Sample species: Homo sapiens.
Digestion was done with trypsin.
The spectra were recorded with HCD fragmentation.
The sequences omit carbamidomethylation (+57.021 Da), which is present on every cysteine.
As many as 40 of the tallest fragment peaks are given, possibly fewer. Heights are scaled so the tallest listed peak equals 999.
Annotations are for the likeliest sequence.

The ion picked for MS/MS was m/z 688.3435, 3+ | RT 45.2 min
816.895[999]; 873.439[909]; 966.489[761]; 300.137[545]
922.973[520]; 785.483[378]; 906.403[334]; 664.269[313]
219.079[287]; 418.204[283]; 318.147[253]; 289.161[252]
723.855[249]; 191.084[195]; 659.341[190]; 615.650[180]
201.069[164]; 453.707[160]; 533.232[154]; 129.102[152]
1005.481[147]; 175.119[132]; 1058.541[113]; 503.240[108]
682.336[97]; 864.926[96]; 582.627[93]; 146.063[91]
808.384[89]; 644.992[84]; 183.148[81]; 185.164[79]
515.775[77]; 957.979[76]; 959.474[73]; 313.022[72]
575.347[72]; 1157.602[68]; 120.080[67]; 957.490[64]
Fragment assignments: y1+ +R at 175.119 | y2+ +N at 289.161 | y3+ +E at 418.204 | y4+ +D at 533.232 | y5+ +M at 664.269 | y8+ +GGK at 906.403 | y8++ at 453.707 | y9+ +V at 1005.481 | y9++ at 503.240 | y12++ +RGV at 659.341 | y13++ +E at 723.855 | y14++ +W at 816.895 | y15++ +I at 873.439 | y15+++ at 582.627 | y16++ +V at 922.973 | y16+++ at 615.650 | y17++ +S at 966.489 | b2+ +MS at 219.079 | b3+ +V at 318.147 | b8+ at 959.474 | b9+ +V at 1058.541 | b10+ +V at 1157.602 | y14-NH3++ at 808.384 | y15-NH3++ at 864.926 | y17-H2O++ at 957.490 | y17-NH3++ at 957.979 | b2-H2O+ at 201.069 | b3-H2O+ at 300.137 | a2+ at 191.084 | precursor-H2O+++ at 682.336
Matches:
- MSVIWERGVVGGKMDENR	near certain
Elemental formula: C87H143N27O27S2; Calculated monoisotopic mass: 2062.0088 Da; Error: -0.1 ppm; Explained intensity: 87%; Bond coverage: 14 of 17; Organism: Homo sapiens; Residues the ladder does not order: R7-G8, G11-K13